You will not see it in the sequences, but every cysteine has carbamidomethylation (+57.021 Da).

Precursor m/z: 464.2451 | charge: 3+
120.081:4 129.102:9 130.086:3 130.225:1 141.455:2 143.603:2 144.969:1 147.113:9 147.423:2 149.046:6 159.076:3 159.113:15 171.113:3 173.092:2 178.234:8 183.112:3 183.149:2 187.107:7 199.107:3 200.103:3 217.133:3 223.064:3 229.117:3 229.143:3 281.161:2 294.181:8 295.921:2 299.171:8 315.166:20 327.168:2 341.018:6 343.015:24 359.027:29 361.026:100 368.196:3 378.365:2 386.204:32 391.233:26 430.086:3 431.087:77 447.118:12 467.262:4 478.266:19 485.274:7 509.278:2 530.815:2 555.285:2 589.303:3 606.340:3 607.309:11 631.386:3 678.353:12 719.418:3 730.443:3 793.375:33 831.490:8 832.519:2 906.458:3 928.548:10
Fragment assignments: imm(F) = 120.081, y1-H2O = 129.102, y1-NH3 = 130.086, y1 = 147.113, a2 = 159.113, b2 = 187.107, y2 = 294.181, internal VQA = 299.171, b3 = 315.166, b4-H2O = 368.196, b4 = 386.204, y3 = 391.233, b5-H2O = 467.262, y4 = 478.266, b5 = 485.274, y5-H2O = 589.303, y5 = 607.309, y6 = 678.353, y7 = 793.375, y8 = 906.458
Best hit: SVQAVIDAESPFK (99%)
Theoretical neutral mass: 1389.7140 Da | Share of listed intensity explained: 40% | Bond coverage: 11 of 12 | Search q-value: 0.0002 | Order not fixed by the main ion series: S1-V2

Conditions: Organisms in this study: Spodoptera frugiperda and Trichoplusia ni. The sample: strain: High Five; material: cells; extract: tryptic peptides, high pH reversed-phase prefractionated; method: MaxQuant Andromeda peak list, HCD FTMS. The digest was prepared with trypsin. Fragment m/z values are singly charged equivalents where a charge could be assigned, and as recorded otherwise.